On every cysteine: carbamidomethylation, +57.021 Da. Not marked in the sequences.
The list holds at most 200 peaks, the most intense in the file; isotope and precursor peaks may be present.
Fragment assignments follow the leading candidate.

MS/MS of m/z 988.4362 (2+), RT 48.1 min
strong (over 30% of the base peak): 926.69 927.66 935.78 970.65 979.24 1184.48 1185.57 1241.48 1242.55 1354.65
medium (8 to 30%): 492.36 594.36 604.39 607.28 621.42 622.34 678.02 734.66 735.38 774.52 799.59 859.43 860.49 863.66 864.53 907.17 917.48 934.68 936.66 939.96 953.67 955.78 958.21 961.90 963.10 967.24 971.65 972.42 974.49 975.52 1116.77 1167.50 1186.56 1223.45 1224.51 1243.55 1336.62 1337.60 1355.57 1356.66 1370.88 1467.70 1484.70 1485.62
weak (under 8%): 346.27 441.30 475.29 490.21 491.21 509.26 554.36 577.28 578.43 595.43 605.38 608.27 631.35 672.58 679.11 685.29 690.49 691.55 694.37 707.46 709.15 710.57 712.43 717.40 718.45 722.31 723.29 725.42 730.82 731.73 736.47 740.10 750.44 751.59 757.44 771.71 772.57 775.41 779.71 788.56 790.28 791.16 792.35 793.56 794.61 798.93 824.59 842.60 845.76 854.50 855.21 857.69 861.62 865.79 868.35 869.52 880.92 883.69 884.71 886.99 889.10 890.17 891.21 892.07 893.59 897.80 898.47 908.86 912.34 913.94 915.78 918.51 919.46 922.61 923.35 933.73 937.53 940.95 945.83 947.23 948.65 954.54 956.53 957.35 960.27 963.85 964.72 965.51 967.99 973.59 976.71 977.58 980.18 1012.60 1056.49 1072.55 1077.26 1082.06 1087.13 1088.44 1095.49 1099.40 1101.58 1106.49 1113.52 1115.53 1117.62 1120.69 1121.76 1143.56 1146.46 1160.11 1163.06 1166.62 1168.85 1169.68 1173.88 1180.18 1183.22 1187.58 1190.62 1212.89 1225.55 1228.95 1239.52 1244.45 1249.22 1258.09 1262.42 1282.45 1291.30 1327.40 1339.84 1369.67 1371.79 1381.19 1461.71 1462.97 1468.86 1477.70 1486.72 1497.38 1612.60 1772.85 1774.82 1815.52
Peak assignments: 491.21 (b4-H2O+), 492.36 (y4+), 509.26 (b4+), 594.36 (a5+), 604.39 (b5-H2O+), 605.38 (b5-H2O+ 13C), 607.28 (y5+), 608.27 (y5+ 13C), 621.42 (y11++), 622.34 (b5+), 678.02 (y12++), 707.46 (a6+), 717.40 (b6-H2O+), 718.45 (b6-H2O+ 13C), 722.31 (y6+), 723.29 (y6+ 13C), 734.66 (y13++), 735.38 (b6+), 736.47 (b6+ 13C), 774.52 (b7-H2O+), 792.35 (b7+), 859.43 (y7+), 860.49 (y7+ 13C), 863.66 (y15++), 907.17 (y16++), 974.49 (y8+), 975.52 (y8+ 13C), 979.24 (precursor-H2O++), 1167.50 (y10-NH3+), 1184.48 (y10+), 1185.57 (y10+ 13C), 1223.45 (y11-H2O+), 1224.51 (y11-H2O+ 13C), 1241.48 (y11+), 1242.55 (y11+ 13C), 1336.62 (y12-H2O+), 1337.60 (y12-H2O+ 13C), 1354.65 (y12+), 1355.57 (y12+ 13C), 1369.67 (b12+), 1467.70 (y13+), 1468.86 (y13+ 13C), 1484.70 (b13+), 1485.62 (b13+ 13C), 1772.85 (b15+)
Top hit: YSEEILGPLDHDDQCGK
Estimated probability: 99%
Next best: nothing close
Modified residues: only the fixed ones | Molecular formula: C83H126N22O32S | Theoretical neutral mass: 1974.8629 Da | Error: -2.6 ppm | Share of listed intensity explained: 38% | Bonds covered: 12 of 16 | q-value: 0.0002 | Source protein: Plexin-A4 (Plxna4, Q80UG2) | Location: 1859-1875 | Species: Mus musculus | Precursor neutral mass: 1974.858 Da | Residues whose order the peaks leave open: P8-L9, Q14-C15, G16-K17

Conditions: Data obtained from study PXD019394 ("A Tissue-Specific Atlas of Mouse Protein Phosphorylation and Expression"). The origin of the sample is Mus musculus. The proteins underwent trypsin digestion. Peptides were fragmented with CID and the spectra were recorded on LTQ Orbitrap. Fragments were measured at unit resolution, so match them within 0.5 m/z.